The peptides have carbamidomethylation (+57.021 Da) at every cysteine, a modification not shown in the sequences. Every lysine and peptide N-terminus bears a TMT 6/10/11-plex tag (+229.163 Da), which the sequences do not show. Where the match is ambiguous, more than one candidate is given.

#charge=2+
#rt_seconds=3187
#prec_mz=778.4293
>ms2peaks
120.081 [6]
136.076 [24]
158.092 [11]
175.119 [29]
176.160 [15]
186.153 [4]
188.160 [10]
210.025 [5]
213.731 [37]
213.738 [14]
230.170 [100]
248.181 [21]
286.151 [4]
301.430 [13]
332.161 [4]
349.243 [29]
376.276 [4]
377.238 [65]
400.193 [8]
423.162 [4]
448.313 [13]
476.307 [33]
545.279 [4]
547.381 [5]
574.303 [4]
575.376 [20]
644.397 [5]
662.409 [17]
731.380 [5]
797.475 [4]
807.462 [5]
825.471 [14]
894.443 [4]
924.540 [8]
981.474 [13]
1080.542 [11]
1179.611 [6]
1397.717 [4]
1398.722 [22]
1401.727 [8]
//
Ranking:
1. FVVSYVSAGNQR (99%)
Modified residues: only the fixed ones | Formula: C67[13C]4H111N18[15N]O20 | Precursor error: +5.3 ppm
Peak assignments: {"intact tag": 230.170, "b1": 377.238, "b2": 476.307, "y1": 175.119, "a1": 349.243, "imm Y": 136.076, "b3": 575.376, "b4": 662.409, "b5": 825.471, "y9": 981.474, "a2": 448.313, "y10": 1080.542, "y1-NH3": 158.092, "b6": 924.540, "y3-NH3": 400.193, "imm F": 120.081, "y11": 1179.611, "b5-H2O": 807.462, "a3": 547.381, "y7": 731.380, "b4-H2O": 644.397, "a5": 797.475, "y8": 894.443, "y5": 545.279, "y2-NH3": 286.151}

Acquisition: The biological source of the sample is Mus musculus. Recorded for this sample: run type: fraction series; material: hippocampus; time: 12 months of age; extract: RIPA-insoluble fraction (8 M urea, 2% SDS); tmt mix: wild type and N40K transgenic; fraction: 35. The enzyme used for digestion was trypsin. MS/MS on Q Exactive HF, fragmentation by HCD.